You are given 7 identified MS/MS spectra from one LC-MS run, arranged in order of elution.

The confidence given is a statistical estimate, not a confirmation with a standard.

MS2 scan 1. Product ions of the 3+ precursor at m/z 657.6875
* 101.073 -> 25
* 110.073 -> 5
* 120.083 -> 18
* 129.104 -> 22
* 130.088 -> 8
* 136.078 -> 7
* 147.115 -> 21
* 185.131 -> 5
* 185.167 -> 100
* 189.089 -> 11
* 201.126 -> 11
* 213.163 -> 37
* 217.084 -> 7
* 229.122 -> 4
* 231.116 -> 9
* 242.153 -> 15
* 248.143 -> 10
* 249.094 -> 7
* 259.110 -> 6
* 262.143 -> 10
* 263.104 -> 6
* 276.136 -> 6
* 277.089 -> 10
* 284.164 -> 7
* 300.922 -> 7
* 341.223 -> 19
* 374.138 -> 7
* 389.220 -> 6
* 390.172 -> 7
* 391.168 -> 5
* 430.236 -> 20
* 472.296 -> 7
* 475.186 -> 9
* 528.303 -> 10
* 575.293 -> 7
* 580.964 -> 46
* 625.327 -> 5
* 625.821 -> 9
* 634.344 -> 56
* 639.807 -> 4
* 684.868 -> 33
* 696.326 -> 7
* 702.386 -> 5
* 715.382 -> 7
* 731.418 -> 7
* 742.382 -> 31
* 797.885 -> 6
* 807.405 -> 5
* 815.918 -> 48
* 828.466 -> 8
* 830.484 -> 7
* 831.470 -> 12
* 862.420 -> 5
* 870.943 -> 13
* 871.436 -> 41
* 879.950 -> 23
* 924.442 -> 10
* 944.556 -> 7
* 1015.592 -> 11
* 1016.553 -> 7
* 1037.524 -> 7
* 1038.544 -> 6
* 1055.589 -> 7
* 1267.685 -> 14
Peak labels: 101.073 imm. Q; 120.083 imm. F; 129.104 y1-H2O; 130.088 y1-NH3; 147.115 y1; 185.167 a2; 189.089 int. DT-CO; 213.163 b2; 217.084 int. DT; 242.153 int. IQ; 248.143 int. QF-CO; 262.143 y2; 263.104 int. FD; 276.136 int. QF; 341.223 b3; 391.168 int. QFD; 430.236 y4; 528.303 y9 2+; 634.344 y11 2+; 684.868 y12 2+; 715.382 y6; 742.382 y13 2+; 807.405 y14-NH3 2+; 815.918 y14 2+; 828.466 y7; 870.943 y15-H2O 2+; 871.436 y15-NH3 2+; 879.950 y15 2+; 1055.589 y9; 1267.685 y11
Match: VIQFDTPDNILREPADK (almost certain, 99%)
PTMs: none | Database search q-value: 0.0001 | Neutral mass: 1970.041 Da | Order taken from the database: V1-I2, P7-D8, N9-I10, R12-E13, P14-A15

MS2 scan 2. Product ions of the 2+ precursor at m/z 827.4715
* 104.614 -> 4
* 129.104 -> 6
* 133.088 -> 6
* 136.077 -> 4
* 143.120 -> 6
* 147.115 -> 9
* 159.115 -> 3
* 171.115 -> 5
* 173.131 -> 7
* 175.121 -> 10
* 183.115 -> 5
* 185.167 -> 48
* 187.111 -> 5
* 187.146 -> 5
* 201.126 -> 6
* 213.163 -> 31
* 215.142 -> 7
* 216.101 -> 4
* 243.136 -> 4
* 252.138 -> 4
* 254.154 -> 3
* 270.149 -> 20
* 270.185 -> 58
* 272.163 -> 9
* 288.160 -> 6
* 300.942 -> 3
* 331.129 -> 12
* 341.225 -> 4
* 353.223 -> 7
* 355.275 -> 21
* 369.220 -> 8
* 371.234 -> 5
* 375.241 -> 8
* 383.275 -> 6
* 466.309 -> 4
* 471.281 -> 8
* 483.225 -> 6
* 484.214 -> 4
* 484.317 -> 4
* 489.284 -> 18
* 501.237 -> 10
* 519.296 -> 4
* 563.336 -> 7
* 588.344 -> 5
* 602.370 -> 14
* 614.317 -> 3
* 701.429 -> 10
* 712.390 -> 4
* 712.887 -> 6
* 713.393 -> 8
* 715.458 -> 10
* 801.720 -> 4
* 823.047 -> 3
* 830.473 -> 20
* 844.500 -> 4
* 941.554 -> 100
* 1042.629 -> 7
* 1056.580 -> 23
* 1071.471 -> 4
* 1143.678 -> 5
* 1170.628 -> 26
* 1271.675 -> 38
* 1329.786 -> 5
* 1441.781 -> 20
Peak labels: 143.120 int. GL-CO; 171.115 int. GL; 173.131 int. SI-CO; 175.121 y1; 183.115 int. SI-H2O; 185.167 a2; 187.146 int. LT-CO; 201.126 int. SI; 213.163 b2; 215.142 int. LT; 216.101 int. TN; 243.136 int. EL; 254.154 int. GLT-H2O; 270.185 b3; 272.163 int. GLT; 331.129 int. TND; 341.225 int. LLN; 371.234 int. VGLT; 375.241 y3; 466.309 b5-H2O; 471.281 y8 2+; 484.317 b5; 489.284 y4; 602.370 y5; 712.390 y13-H2O 2+; 712.887 y13-NH3 2+; 713.393 b7; 715.458 y6; 844.500 y7; 941.554 y8; 1056.580 y9; 1170.628 y10; 1271.675 y11; 1441.781 y13
Match: IVGLTNDPELLNSIR (almost certain, 99%)
PTMs: none | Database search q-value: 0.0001 | Neutral mass: 1652.928 Da | Order taken from the database: I1-V2, S13-I14

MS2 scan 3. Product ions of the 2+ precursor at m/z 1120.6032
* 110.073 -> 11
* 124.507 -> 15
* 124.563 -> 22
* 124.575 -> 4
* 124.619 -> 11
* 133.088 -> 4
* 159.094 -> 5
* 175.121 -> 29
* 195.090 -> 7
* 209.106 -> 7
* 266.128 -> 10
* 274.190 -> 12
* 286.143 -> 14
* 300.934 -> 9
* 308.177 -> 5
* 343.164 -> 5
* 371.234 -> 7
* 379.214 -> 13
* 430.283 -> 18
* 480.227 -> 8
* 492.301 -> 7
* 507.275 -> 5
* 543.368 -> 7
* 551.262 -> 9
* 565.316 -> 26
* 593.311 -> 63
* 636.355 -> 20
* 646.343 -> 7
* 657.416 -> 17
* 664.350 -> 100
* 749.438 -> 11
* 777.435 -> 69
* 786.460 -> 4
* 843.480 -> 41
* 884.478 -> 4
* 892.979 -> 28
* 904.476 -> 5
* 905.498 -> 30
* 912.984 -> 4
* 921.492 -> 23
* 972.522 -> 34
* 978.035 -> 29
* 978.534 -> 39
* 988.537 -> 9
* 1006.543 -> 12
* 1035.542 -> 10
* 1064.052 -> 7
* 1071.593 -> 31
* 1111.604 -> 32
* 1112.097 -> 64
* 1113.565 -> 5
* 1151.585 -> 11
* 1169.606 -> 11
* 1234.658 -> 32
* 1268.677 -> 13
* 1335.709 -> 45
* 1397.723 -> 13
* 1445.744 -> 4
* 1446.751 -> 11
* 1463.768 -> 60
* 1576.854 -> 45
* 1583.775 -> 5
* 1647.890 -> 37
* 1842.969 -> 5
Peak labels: 110.073 imm. H; 175.121 y1; 195.090 int. GH; 209.106 int. HA; 266.128 int. GHA; 274.190 y2; 286.143 b3; 308.177 int. IGH; 343.164 int. GDIG; 379.214 int. IGHA; 430.283 y4; 543.368 y5; 565.316 a6; 593.311 b6; 636.355 a7; 646.343 b7-H2O; 657.416 y6; 664.350 b7; 749.438 a8; 777.435 b8; 786.460 y7; 843.480 y8; 892.979 y16 2+; 905.498 b9; 912.984 y17-NH3 2+; 921.492 y17 2+; 972.522 y9; 978.035 y18 2+; 978.534 y18 2+ M+1; 988.537 b10-H2O; 1006.543 b10; 1035.542 y19 2+; 1064.052 y20 2+; 1071.593 y10; 1111.604 precursor-H2O 2+; 1112.097 precursor-NH3 2+; 1169.606 b11; 1234.658 y11; 1268.677 b12; 1335.709 y12; 1397.723 b13; 1445.744 y13-H2O; 1446.751 y13-NH3; 1463.768 y13; 1576.854 y14; 1647.890 y15
Match: IGDIGHAIQTYVEGENLGVVR (almost certain, 99%)
PTMs: none | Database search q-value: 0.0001 | Neutral mass: 2239.192 Da | Order taken from the database: G18-V19

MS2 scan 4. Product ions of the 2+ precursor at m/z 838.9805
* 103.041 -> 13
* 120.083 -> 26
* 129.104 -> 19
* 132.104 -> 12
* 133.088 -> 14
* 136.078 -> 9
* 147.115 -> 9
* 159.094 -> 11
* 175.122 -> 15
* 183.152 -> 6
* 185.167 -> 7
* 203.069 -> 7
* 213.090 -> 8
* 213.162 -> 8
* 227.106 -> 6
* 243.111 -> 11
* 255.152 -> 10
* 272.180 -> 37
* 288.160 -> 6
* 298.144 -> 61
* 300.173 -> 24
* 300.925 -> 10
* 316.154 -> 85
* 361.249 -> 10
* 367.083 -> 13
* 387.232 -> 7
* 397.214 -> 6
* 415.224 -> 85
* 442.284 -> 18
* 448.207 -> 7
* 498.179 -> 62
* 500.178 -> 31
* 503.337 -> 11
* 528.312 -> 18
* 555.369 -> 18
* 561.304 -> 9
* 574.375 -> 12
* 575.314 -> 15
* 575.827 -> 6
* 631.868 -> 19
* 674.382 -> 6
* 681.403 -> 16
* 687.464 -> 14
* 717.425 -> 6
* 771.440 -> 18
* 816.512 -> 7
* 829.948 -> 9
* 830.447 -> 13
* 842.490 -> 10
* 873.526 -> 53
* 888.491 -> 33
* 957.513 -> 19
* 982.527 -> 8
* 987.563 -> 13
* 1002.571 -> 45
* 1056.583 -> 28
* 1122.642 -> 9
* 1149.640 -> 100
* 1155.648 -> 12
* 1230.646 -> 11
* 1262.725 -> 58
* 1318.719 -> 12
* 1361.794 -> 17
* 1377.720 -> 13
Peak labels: 120.083 imm. F; 175.122 y1; 185.167 int. IV-CO; 203.069 b2; 213.162 int. IV; 288.160 a3; 298.144 b3-H2O; 316.154 b3; 397.214 b4-H2O; 415.224 b4; 503.337 y4; 528.312 b5; 574.375 y5; 631.868 y11 2+; 681.403 y12 2+; 687.464 y6; 816.512 y7; 873.526 y8; 1002.571 y9; 1149.640 y10; 1262.725 y11; 1361.794 y12
Match: DSIVIFEGELASLKR (almost certain, 99%)
PTMs: none | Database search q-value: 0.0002 | Neutral mass: 1675.946 Da | Order taken from the database: D1-S2, S12-K14
Probably mixed in: WLFDQVGNGEAVTLK, charge 2, m/z 838.95; its peaks: 147.115 y1; 300.173 b2; 361.249 y3; 717.425 y7; 888.491 y9; 987.563 y10; 1230.646 y12; 1377.720 y13

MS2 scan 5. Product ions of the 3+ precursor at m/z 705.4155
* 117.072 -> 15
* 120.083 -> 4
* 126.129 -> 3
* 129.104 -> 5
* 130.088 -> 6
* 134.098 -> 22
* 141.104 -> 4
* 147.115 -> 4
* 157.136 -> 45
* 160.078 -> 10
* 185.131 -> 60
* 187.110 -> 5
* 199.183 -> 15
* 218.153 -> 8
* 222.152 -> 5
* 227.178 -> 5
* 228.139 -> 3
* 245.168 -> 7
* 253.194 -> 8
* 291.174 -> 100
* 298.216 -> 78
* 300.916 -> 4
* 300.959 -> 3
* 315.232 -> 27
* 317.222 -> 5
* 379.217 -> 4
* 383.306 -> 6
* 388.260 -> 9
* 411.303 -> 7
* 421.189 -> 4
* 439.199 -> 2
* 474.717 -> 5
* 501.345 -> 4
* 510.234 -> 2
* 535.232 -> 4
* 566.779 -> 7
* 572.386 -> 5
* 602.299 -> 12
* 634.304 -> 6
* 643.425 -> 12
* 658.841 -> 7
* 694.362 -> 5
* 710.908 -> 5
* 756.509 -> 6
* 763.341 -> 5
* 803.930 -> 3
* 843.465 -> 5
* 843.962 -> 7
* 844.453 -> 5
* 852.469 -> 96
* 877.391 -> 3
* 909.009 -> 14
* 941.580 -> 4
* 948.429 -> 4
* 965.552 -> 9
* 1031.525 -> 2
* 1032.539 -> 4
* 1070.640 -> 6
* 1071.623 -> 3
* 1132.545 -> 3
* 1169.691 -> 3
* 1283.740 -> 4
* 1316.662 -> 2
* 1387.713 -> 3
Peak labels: 129.104 y1-H2O; 130.088 y1-NH3; 147.115 y1; 157.136 a2; 185.131 b2; 199.183 int. IL-CO; 218.153 y2; 227.178 int. IL; 298.216 b3; 317.222 y3; 383.306 a4; 388.260 y4; 411.303 b4; 421.189 int. PGEH; 501.345 y5; 535.232 int. PGEHN; 572.386 y6; 634.304 int. PGEHNV; 643.425 y7; 710.908 y14 2+; 756.509 y8; 803.930 y16 2+; 843.465 y17-H2O 2+; 843.962 y17-NH3 2+; 852.469 y17 2+; 909.009 y18 2+; 941.580 y10; 965.552 y19 2+; 1070.640 y11; 1169.691 y12; 1283.740 y13
Match: AILIPGEHNVENALAAIAVAK (almost certain, 99%)
PTMs: none | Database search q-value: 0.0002 | Neutral mass: 2113.225 Da | Order taken from the database: A1-I2, G6-E7, N12-A13

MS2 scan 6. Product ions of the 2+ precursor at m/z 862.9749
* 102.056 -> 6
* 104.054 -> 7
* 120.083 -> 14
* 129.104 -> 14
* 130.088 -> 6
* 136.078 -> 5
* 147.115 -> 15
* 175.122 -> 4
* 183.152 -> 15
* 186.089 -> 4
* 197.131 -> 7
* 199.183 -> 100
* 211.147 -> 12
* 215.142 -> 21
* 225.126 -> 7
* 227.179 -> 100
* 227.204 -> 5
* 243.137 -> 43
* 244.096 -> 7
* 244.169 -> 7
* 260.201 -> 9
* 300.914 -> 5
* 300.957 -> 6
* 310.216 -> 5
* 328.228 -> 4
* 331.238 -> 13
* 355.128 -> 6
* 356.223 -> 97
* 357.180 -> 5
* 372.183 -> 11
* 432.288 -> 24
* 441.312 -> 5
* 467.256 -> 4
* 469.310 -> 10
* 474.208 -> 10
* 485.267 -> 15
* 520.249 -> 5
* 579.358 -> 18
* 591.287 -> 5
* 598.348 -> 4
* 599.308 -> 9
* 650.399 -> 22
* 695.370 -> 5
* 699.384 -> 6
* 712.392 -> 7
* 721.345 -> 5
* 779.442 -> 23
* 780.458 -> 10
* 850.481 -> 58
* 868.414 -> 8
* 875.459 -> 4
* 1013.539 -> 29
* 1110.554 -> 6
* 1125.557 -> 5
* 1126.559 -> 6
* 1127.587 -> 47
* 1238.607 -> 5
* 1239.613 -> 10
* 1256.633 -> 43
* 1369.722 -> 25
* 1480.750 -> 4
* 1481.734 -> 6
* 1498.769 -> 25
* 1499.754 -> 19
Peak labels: 102.056 imm. E; 120.083 imm. F; 129.104 y1-H2O; 130.088 y1-NH3; 136.078 imm. Y; 147.115 y1; 199.183 a2; 215.142 int. LE-CO; 225.126 int. LE-H2O; 227.179 b2; 243.137 int. LE; 244.096 int. EN; 260.201 y2; 328.228 a3; 331.238 y3; 356.223 b3; 357.180 int. LEN; 372.183 int. ELE; 432.288 y4; 441.312 a4; 469.310 b4; 485.267 int. LELE; 520.249 int. LENY; 579.358 y5; 598.348 b5; 650.399 y6; 695.370 b6-NH3; 712.392 b6; 779.442 y7; 850.481 y8; 875.459 b7; 1013.539 y9; 1110.554 y10-NH3; 1127.587 y10; 1238.607 y11-H2O; 1239.613 y11-NH3; 1256.633 y11; 1369.722 y12; 1480.750 y13-H2O; 1481.734 y13-NH3; 1498.769 y13
Match: ILELENYAEAFTALK (almost certain, 99%)
PTMs: none | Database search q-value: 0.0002 | Neutral mass: 1723.935 Da | Order taken from the database: none

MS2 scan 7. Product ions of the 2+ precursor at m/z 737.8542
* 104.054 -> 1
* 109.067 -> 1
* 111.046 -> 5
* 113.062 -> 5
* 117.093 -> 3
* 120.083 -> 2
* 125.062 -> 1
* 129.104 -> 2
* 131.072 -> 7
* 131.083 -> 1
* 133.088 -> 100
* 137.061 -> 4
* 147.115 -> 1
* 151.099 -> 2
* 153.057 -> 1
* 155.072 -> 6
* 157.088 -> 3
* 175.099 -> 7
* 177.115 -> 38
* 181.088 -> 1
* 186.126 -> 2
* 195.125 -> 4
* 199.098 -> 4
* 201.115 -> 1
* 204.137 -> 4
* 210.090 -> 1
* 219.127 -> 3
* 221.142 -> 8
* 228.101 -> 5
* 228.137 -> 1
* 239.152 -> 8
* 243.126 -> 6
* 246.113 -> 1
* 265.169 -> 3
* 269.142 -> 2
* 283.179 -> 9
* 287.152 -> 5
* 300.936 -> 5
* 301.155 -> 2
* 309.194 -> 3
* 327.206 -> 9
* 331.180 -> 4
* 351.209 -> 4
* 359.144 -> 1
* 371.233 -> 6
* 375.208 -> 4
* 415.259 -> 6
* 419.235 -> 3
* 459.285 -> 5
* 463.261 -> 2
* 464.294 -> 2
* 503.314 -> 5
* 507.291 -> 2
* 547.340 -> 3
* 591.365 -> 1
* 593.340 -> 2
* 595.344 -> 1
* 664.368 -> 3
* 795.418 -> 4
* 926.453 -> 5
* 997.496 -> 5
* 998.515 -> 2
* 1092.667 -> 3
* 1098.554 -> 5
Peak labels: 104.054 imm. M; 120.083 imm. F; 129.104 y1-H2O; 131.083 a2; 147.115 y1; 186.126 y2-H2O; 204.137 y2; 228.101 b3-H2O; 246.113 b3; 351.209 y3; 359.144 b4-H2O; 464.294 y4; 593.340 y5; 795.418 y7; 926.453 y8; 997.496 y9; 1098.554 y10
Match: GTSMTAMMAELFGK (highly likely, 90%)
PTMs: none | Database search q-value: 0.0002 | Neutral mass: 1473.694 Da | Order taken from the database: G1-S3, M8-A9

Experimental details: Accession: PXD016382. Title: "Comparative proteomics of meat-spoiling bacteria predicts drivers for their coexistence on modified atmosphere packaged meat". Sample details: material: bacterial cells; medium: meat simulation medium; time: exponential growth phase. Proteolytic enzyme: trypsin. Acquired on Q Exactive HF-X with HCD.